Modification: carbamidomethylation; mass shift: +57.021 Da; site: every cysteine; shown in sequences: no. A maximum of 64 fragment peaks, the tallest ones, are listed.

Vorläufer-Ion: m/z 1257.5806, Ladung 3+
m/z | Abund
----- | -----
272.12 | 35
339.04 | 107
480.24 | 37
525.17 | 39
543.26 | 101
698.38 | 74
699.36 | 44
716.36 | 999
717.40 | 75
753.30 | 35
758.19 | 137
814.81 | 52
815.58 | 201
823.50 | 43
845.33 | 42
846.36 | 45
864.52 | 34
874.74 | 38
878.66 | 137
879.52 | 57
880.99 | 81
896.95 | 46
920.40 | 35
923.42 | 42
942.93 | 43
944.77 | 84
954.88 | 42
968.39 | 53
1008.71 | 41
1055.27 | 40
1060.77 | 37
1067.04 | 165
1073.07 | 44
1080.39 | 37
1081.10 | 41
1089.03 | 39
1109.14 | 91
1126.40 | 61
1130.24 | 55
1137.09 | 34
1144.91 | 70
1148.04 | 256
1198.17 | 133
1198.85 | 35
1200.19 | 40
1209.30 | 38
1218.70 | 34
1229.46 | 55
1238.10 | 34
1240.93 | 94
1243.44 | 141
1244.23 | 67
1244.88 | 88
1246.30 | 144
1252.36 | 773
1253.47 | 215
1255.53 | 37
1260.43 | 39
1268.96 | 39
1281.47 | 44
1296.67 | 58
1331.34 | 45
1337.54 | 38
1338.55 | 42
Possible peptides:
- TNDQDRDSQGFIHLQMGTNKFANQAGMTGFGMPR (0.90)
Mods: none | Explained intensity: 7% | From protein: Calponin-like protein OV9M (clik-1, Q23050) | Organism: Caenorhabditis elegans | Neutral mass: 3769.720 Da | Residues the ladder does not order: T1-D7, S8-H13, L14-Q15, G17-F21, A22-M32, P33-R34
What each peak is: 272.12 [y2]; 758.19 [b13++]; 845.33 [b7]; 878.66 [b15++]; 942.93 [y18++]; 1337.54 [y13]

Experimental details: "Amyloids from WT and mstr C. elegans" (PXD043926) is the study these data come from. The sample analysed here came from Caenorhabditis elegans. Recorded for this sample: strain: N2; genotype: wild type; material: whole worms; time: young adult; extract: amyloid enrichment (water-recovered, NaCl-precipitated insoluble fraction). Digestion of the proteins employed trypsin. Instrument used: Orbitrap Fusion Lumos. Fragmentation used: HCD. Fragments were measured at unit resolution, so match them within 0.5 m/z.